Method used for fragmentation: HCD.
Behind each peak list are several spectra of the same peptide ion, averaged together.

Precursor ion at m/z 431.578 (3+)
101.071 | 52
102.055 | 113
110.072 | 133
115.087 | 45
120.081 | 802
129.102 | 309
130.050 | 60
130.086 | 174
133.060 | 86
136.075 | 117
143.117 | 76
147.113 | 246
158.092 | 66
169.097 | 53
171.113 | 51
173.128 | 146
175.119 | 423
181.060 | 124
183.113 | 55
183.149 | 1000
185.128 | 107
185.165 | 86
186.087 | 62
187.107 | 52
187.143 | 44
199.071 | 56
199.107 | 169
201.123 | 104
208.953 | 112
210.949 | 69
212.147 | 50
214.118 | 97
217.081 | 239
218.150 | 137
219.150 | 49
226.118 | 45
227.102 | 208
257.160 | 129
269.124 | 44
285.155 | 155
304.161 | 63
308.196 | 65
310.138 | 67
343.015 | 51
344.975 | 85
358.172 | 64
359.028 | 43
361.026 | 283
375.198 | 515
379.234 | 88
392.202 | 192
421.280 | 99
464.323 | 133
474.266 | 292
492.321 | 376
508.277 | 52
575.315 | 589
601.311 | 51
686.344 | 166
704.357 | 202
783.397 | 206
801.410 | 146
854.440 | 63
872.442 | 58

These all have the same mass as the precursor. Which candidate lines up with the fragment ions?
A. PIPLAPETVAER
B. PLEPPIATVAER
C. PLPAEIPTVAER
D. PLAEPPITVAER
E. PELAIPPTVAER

A, which is PIPLAPETVAER. Matched b and y ions stand at 11 for A, 5 for B, 8 for C, 6 for D and 6 for E.

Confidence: 99%
Ion assignments:
y1	175.119
y2	304.161
y3	375.198
y4	474.266
y5	575.315
y6	704.357
y7	801.410
y8	872.442
b3	308.196
b4	421.280
b5	492.321
y1-NH3	158.092
y3-NH3	358.172
y6-H2O	686.344
y7-H2O	783.397
y7-H2O^2	392.202
y8-H2O	854.440
a2	183.149
a5	464.323
int. VA-CO	143.117
int. AP	169.097
int. VA	171.113
int. TV-CO	173.128
int. TV-H2O	183.113
int. LA	185.128
int. PE-CO	199.107
int. TV	201.123
int. PE	227.102
int. PLAP	379.234
int. PLAPE	508.277
E immonium	102.055